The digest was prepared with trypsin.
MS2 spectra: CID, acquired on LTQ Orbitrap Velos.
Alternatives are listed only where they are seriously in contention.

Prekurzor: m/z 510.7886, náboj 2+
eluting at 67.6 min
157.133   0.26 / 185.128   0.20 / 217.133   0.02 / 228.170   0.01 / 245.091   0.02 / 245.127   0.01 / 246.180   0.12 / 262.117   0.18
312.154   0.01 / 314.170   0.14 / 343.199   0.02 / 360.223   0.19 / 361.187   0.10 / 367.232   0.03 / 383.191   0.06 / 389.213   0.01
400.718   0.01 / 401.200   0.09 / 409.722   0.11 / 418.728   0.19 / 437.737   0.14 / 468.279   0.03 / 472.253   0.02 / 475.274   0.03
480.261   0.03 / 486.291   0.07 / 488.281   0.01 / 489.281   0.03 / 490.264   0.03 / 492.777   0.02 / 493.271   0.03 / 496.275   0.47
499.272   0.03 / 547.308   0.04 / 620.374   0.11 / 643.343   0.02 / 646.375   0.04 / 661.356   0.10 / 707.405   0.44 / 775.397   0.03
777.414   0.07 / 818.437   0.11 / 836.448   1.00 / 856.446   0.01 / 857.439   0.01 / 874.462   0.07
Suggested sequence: AIESIFNVK
Reliability: secure, 99%
Molecular formula: C47H77N11O14
Calculated monoisotopic mass: 1019.5651 Da
Share of listed intensity explained: 87%
Bond coverage: 7 of 8
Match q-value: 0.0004
Measured neutral mass: 1019.563 Da
Residues whose order the peaks leave open: I5-F6
What each peak is: 246.180 [y2], 360.223 [y3], 620.374 [y5], 707.405 [y6], 836.448 [y7], 418.728 [y7++], 475.274 [y8++], 185.128 [b2], 314.170 [b3], 401.200 [b4], 661.356 [b6], 775.397 [b7], 874.462 [b8], 228.170 [y2-H2O], 343.199 [y3-NH3], 489.281 [y4-H2O], 490.264 [y4-NH3], 818.437 [y7-H2O], 409.722 [y7-H2O++], 383.191 [b4-H2O], 496.275 [b5-H2O], 643.343 [b6-H2O], 856.446 [b8-H2O], 857.439 [b8-NH3], 157.133 [a2], 262.117 [internal FN], 361.187 [internal FNV]